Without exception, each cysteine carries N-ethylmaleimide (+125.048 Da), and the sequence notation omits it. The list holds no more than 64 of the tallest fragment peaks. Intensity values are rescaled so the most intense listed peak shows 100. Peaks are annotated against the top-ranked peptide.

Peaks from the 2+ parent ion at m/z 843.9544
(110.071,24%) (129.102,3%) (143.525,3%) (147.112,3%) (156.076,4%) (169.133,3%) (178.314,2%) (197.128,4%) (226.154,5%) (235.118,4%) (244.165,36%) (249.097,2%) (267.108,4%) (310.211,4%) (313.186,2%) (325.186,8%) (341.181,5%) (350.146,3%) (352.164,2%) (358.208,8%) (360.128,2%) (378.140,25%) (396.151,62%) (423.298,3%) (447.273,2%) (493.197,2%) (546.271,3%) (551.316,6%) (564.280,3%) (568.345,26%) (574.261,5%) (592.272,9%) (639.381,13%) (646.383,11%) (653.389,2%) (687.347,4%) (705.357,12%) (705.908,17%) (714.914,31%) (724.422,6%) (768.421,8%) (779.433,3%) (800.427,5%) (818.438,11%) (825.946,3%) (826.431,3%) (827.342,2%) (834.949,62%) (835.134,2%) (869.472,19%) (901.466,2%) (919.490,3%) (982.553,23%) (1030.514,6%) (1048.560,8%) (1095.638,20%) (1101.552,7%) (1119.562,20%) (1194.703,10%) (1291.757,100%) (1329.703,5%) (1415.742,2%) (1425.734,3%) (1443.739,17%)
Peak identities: 147.11 y1 +K | 244.17 y2 +P | 358.21 y3 +N | 568.35 y5 +PI | 639.38 y6 +A | 768.42 y7 +E | 869.47 y8 +T | 982.55 y9 +L | 1095.64 y10 +L | 1194.70 y11 +V | 1291.76 y12 +P | 646.38 y12^2+ | 714.91 y13^2+ +H | 779.43 y14^2+ +E | 396.15 b3 +EEH | 493.20 b4 +P | 592.27 b5 +V | 705.36 b6 +L | 818.44 b7 +L | 919.49 b8 +T | 1119.56 b10 +EA | 1329.70 b12 +PI | 1443.74 b13 +N | 129.10 y1-H2O | 226.15 y2-H2O | 341.18 y3-NH3 | 551.32 y5-NH3 | 705.91 y13-H2O^2+ | 378.14 b3-H2O | 574.26 b5-H2O | 687.35 b6-H2O | 800.43 b7-H2O | 1030.51 b9-H2O | 1101.55 b10-H2O | 1425.73 b13-H2O | 564.28 a5 | 1415.74 a13 | 834.95 precursor-H2O^2+ | 169.13 int(PV-CO) | 197.13 int(PV) | 235.12 int(HP) | 249.10 int(EH-H2O) | 267.11 int(EH) | 310.21 int(PVL) | 325.19 int(PIN) | 423.30 int(PVLL) | 447.27 int(HPVL) | 653.39 int(PVLLTE) | 110.07 imm(H)
Suggested sequence: EEHPVLLTEAPINPK (low, 50%); else EEHPVLLTEAPLNPK (low, 50%)
Precursor neutral mass: 1685.894 Da

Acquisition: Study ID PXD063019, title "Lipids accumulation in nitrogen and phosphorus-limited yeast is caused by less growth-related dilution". Species listed for the study: Yarrowia lipolytica and Rhodotorula toruloides. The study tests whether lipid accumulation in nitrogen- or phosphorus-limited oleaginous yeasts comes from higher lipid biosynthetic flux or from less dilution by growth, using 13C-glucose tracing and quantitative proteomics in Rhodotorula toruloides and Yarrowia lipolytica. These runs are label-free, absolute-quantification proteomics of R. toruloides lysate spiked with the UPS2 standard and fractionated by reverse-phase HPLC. Conditions of this sample: strain: IFO0880; material: cells; method: label-free data-dependent acquisition, Orbitrap Fusion Lumos. Digestion: trypsin. MS2 fragmentation method: HCD.